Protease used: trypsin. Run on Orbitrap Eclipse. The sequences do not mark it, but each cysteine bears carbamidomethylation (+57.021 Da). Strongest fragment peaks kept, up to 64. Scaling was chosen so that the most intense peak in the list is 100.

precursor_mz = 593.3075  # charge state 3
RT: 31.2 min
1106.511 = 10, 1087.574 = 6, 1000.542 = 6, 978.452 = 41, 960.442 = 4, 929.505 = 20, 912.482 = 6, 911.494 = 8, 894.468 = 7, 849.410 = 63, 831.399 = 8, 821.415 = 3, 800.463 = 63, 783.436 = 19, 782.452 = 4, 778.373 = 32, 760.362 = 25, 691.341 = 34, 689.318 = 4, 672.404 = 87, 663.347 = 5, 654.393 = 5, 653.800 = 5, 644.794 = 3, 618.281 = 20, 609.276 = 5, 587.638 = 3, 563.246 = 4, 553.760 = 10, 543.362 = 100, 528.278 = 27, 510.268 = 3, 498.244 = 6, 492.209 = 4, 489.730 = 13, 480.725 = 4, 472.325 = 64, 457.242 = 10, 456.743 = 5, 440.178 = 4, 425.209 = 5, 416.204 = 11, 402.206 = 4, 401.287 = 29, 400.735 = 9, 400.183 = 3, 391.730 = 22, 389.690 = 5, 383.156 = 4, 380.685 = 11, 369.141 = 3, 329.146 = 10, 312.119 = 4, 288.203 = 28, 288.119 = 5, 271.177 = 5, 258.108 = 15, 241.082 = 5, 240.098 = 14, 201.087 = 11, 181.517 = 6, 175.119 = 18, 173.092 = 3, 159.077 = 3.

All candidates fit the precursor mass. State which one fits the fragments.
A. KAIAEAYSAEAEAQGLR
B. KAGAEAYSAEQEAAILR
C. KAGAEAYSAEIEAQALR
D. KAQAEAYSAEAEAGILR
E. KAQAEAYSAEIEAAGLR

The answer is B. Matching b and y ions: 2 for A, 25 for B, 16 for C, 8 for D and 6 for E.

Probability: 0.99
Assignments:
y1 +R	175.119
y2 +L	288.203
y3 +I	401.287
y4 +A	472.325
y5 +A	543.362
y6 +E	672.404
y7 +Q	800.463
y7++	400.735
y8 +E	929.505
y9 +A	1000.542
y10 +S	1087.574
b5	457.242
b6 +A	528.278
b7 +Y	691.341
b8 +S	778.373
b8++	389.690
b9 +A	849.410
b9++	425.209
b10 +E	978.452
b10++	489.730
b11 +Q	1106.511
b11++	553.760
b12++ +E	618.281
b13++ +A	653.800
b14++ +A	689.318
y2-NH3	271.177
y6-H2O	654.393
y7-H2O	782.452
y7-NH3	783.436
y7-H2O++	391.730
y8-H2O	911.494
y8-NH3	912.482
y8-NH3++	456.743
b6-H2O	510.268
b8-H2O	760.362
b8-H2O++	380.685
b9-H2O	831.399
b9-H2O++	416.204
b10-H2O	960.442
b10-H2O++	480.725
b12-H2O++	609.276
b13-H2O++	644.794
a7	663.347
a9	821.415
precursor-NH3+++	587.638
internal-SA	159.077
internal-AE-CO	173.092
internal-AE	201.087
internal-EQ-H2O	240.098
internal-EQ	258.108
internal-SAE	288.119
internal-AEQ	329.146
internal-QEAA	400.183